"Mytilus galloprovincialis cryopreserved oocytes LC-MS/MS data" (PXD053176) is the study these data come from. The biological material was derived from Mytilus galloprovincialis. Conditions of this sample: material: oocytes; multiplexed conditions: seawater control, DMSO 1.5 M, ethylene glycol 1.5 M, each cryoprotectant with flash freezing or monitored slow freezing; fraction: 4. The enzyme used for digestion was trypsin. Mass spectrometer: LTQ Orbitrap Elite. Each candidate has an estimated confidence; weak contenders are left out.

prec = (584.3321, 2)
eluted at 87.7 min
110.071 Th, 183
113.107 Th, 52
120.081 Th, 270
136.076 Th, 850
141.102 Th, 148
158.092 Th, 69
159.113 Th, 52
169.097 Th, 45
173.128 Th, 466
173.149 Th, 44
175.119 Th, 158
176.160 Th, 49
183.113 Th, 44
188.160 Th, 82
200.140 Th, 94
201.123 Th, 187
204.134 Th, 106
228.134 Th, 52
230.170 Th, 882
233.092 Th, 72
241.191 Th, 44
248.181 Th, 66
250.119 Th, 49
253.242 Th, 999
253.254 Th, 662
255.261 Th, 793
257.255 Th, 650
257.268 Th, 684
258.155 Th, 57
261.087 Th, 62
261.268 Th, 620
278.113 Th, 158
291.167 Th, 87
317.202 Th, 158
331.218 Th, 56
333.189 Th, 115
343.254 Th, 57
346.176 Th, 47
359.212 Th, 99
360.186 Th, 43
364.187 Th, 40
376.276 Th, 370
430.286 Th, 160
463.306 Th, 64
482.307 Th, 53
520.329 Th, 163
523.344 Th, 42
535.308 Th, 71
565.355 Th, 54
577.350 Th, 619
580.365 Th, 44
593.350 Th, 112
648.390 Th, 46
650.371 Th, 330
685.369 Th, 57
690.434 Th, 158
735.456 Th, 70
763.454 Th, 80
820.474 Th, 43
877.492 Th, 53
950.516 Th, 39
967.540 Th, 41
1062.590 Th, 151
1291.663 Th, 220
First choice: SLYNLGGSK(tmt)
Est. probability: 0.99
Modifications: a TMT 6/10/11-plex tag on K9 | Chemical formula: C49[13C]4H87N12[15N]O16 | Monoisotopic mass: 1166.6498 Da | Mass error: -0.2 ppm | Matched intensity: 32% | Bonds covered: 7 of 8 | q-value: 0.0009 | Source protein: Keratin, type II cytoskeletal 5 (KRT5, P13647) | Protein positions: 64-72 | Species: Homo sapiens | Observed mass: 1166.650 Da
Fragment assignments:
* 376.276 = y(1)
* 463.306 = y(2)
* 520.329 = y(3)
* 577.350 = y(4)
* 690.434 = y(5)
* 967.540 = y(7)
* 201.123 = b(2)
* 364.187 = b(3)
* 950.516 = y(7)-17
* 183.113 = b(2)-18
* 346.176 = b(3)-18
* 173.128 = a(2)
* 228.134 = int(LGG)
* 136.076 = imm. Y
* 230.170 = whole tag